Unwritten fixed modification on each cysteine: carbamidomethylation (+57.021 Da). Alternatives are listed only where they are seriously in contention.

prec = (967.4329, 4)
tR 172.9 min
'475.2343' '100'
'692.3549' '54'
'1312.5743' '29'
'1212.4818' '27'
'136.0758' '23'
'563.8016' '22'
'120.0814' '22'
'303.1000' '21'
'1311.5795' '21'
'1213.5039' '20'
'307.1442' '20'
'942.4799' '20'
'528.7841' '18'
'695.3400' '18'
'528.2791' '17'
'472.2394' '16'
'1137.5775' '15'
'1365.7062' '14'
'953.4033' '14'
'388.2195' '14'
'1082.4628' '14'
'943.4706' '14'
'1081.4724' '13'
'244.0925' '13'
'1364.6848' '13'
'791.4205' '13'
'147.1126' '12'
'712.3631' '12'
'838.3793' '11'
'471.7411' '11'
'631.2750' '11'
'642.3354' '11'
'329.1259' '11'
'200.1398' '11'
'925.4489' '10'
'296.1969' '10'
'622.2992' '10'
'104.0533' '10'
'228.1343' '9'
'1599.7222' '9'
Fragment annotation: 692.3549 -> y6; 791.4205 -> y7 +V; 631.2750 -> b5; 104.0533 -> immonium M; 120.0814 -> immonium F; 136.0758 -> immonium Y
Likeliest peptide: CVEELPEWNFDGSSTLQSEGSNSDMYLVPAAMFR, 60%; none of these, 40%

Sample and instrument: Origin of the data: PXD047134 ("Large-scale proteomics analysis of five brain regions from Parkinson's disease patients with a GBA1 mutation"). Material from Homo sapiens was analysed. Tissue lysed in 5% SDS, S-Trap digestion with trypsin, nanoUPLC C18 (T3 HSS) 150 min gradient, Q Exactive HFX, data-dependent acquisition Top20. The sample: material: brain tissue; clinical group: idiopathic Parkinson's disease. The protease here was trypsin. Ions fragmented via HCD.